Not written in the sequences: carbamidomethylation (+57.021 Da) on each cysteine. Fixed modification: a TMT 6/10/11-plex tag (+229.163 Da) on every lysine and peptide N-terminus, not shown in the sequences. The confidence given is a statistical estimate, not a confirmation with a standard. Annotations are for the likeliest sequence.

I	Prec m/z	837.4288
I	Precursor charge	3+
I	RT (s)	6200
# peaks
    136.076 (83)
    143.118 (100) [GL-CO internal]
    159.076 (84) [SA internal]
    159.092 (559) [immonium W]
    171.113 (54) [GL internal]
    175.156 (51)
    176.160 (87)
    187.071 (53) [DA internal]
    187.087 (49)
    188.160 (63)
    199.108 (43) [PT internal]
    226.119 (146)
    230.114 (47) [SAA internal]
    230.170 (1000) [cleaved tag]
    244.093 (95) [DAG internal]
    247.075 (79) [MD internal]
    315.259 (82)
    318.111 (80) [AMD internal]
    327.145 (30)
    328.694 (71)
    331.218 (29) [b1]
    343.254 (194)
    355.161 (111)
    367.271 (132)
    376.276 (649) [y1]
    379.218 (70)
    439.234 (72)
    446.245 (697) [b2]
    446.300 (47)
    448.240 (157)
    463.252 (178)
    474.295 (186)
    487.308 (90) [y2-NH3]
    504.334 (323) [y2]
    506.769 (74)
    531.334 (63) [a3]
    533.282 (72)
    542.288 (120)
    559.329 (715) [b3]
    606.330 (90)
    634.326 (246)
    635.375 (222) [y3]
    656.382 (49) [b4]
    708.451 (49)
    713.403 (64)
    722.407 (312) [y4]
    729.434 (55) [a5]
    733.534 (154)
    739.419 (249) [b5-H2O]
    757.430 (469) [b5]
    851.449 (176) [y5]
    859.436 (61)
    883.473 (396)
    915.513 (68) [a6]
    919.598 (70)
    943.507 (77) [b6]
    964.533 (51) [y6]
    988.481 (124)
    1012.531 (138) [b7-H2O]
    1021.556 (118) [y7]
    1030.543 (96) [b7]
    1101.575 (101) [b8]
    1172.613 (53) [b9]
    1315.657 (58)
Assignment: TDLPTWSAAMDAGLESMQK (prob. 0.99)
Theoretical neutral mass: 2509.2598 Da; Precursor error: +1.9 ppm; Matched intensity: 67%; Protein's organism: Mus musculus
Apparently also in the isolation window: LMCPQEIVDYIADKK [z=3] - 474.295 b2, 634.326 b3, 733.534 y2, 859.436 b5, 919.598 y4, 988.481 b6, 1315.657 b9

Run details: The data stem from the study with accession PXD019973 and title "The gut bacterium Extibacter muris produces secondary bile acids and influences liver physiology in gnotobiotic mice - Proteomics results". The sample material stems from Mus musculus. Conditions of this sample: material: liver. Peptides were produced with trypsin as the protease. Acquired on Q Exactive HF.